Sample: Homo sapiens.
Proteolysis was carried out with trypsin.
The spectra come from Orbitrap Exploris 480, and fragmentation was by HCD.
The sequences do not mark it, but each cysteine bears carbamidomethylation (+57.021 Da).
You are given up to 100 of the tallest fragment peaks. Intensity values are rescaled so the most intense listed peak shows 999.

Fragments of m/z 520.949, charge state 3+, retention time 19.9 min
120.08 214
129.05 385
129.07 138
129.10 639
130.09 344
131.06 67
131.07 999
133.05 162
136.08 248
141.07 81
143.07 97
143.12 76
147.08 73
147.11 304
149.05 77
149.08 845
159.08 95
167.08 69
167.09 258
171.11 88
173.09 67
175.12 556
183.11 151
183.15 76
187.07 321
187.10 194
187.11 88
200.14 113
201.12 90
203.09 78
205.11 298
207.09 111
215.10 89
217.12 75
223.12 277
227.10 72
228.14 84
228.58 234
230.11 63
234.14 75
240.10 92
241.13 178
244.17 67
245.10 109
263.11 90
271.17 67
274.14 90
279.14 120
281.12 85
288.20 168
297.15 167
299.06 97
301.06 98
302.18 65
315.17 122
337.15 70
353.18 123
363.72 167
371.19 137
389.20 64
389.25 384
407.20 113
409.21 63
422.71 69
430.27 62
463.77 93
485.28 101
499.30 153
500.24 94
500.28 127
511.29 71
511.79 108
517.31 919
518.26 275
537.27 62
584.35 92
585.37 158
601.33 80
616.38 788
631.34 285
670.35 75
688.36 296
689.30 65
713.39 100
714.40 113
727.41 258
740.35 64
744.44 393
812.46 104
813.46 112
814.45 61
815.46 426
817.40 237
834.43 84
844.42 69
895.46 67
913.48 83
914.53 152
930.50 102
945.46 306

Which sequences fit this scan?
1. KQSSSLGEQVQTLR (very strong)

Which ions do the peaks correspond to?
120.08 [b2-H2O 2+], 175.12 [y1], 271.17 [y2-NH3], 288.20 [y2], 363.72 [y6-H2O 2+], 389.25 [y3], 409.21 [b8 2+], 499.30 [y4-H2O], 500.24 [b5-H2O], 500.28 [y4-NH3], 517.31 [y4], 518.26 [b5], 616.38 [y5], 631.34 [b6], 670.35 [b7-H2O], 688.36 [b7], 727.41 [y6-NH3], 744.44 [y6], 817.40 [b8], 913.48 [y8-NH3], 930.50 [y8], 945.46 [b9]

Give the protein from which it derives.
Rootletin (CROCC, Q5TZA2), residues 1782 to 1795.

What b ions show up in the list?
b5, b6, b7, b8 and b9.

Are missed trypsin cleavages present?
missed=1; after K1.